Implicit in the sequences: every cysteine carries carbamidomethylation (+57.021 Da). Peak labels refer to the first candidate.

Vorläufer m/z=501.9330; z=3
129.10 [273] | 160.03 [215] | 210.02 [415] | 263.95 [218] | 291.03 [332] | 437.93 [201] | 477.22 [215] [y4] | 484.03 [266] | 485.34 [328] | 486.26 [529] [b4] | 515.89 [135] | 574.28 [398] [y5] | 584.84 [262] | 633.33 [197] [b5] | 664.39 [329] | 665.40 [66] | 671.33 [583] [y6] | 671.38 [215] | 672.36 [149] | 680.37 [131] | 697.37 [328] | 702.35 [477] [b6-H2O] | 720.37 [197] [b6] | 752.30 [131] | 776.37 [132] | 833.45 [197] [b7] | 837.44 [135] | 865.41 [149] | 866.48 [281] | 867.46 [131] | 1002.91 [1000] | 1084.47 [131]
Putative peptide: RDTIFSLPPSNEK 0.90
Theoretical neutral mass: 1502.7729 Da; Share of listed intensity explained: 32%; Bonds covered: 6 of 12; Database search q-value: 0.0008

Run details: The protease used was trypsin.